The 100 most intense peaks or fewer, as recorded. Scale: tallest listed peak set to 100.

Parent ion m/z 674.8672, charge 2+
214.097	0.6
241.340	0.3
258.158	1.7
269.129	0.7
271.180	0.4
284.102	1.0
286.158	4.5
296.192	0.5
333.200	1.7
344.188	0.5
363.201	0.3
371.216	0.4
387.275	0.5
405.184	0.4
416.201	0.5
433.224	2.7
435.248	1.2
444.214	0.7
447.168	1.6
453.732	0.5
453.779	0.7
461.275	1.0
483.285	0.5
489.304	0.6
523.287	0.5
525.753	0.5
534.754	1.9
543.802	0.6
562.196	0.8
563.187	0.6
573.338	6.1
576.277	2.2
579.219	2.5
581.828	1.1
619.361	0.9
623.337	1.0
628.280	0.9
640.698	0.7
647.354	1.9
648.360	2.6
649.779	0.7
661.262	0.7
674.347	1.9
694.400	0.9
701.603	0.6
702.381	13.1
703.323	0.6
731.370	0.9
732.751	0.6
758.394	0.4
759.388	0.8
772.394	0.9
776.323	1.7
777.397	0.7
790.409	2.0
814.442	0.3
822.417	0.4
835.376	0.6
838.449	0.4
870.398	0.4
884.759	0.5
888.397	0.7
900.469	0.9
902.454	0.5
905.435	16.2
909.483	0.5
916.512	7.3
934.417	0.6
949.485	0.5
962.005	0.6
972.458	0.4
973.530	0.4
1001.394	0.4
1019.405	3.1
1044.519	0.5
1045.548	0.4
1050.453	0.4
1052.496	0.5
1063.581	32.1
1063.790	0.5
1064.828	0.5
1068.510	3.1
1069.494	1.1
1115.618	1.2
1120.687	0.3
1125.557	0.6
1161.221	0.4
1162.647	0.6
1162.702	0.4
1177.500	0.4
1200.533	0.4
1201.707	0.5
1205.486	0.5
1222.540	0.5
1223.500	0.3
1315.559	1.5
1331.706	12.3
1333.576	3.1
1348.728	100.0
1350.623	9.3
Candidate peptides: {"WVFK[+86.0368]EEGVLR": 0.90}
Modifications: hydroxyisobutyrylation on K4 | Formula: C64H97N15O17 | Theoretical neutral mass: 1347.7187 Da | Mass error: +0.9 ppm | Matched intensity: 68% | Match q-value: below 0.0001 | Measured neutral mass: 1347.720 Da
Identified fragments:
mz,ion
1348.728,p
1063.581,y8
905.435,b6
702.381,y6
916.512,y7
573.338,y5
286.158,b2
433.224,b3
647.354,b4
258.158,a2
581.828,y9²⁺
461.275,int VFK[+86.0368]
619.361,a4
1162.647,y9
523.287,y8-H2O²⁺
387.275,y3
758.394,b5-H2O
271.180,y2-NH3

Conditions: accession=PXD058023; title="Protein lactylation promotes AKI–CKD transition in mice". Origin (species): Mus musculus. The sample: material: kidney. Digestion: trypsin. The mass spectrometer was timsTOF Pro. Charge deconvolution was applied to those fragments whose charge was readable.